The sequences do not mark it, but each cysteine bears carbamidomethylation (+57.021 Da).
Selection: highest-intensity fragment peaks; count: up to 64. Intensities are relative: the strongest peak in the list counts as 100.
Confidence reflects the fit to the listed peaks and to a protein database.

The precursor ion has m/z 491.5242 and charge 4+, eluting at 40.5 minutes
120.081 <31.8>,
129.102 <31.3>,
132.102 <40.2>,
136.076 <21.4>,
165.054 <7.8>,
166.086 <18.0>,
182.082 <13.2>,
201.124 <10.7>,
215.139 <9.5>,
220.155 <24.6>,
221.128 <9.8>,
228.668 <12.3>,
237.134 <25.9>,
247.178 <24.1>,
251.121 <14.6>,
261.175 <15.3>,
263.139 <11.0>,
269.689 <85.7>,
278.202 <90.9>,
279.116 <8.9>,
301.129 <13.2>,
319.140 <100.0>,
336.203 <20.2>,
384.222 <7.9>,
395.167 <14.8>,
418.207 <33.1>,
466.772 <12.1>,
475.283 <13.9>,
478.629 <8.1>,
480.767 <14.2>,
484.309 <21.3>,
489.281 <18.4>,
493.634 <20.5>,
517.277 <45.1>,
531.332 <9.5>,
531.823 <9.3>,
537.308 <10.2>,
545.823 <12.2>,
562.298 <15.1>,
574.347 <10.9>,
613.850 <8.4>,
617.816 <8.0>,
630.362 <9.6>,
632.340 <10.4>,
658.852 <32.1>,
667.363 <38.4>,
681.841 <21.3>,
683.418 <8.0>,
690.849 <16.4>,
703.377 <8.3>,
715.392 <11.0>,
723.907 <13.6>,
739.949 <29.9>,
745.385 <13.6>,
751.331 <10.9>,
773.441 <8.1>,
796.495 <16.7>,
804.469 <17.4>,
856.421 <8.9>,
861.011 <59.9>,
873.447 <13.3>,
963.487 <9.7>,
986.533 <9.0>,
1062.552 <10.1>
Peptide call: KKNLVEQHIQDIVVHY
Confidence in the match: firm
Other possibilities: none
Modifications: none | Elemental formula: C89H143N25O25 | Matched intensity: 43% | Bonds covered: 11 of 15 | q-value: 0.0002 | Protein match: Dolichyl-diphosphooligosaccharide--protein glycosyltransferase subunit 1 (RPN1, P04843) | Organism: Homo sapiens | Measured neutral mass: 1962.068 Da
Annotated peaks: y2 = 319.140 | y4 = 517.277 | b11 2+ = 667.363 | y3 = 418.207 | b11-NH3 2+ = 658.852 | b2 2+ = 129.102 | immonium Y = 136.076 | y11-H2O 2+ = 681.841 | int VVH = 336.203 | b8 2+ = 489.281 | y11 2+ = 690.849 | y9 2+ = 562.298 | int EQH = 395.167 | b8-NH3 2+ = 480.767 | y6 = 745.385 | b12 2+ = 723.907 | y7 = 873.447 | y2-H2O = 301.129 | y1 = 182.082 | b9 2+ = 545.823 | b12-NH3 2+ = 715.392 | b9-NH3 2+ = 537.308 | y5 = 630.362 | y8 = 986.533 | y7-NH3 = 856.421 | b13 2+ = 773.441 | y10-NH3 2+ = 617.816

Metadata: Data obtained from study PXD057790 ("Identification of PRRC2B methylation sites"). In terms of species, the sample is from Homo sapiens. Sample conditions: strain: HEK 293T; extract: chymotrypsin digest. The protease used was chymotrypsin. Instrument: Q Exactive; fragmentation: HCD.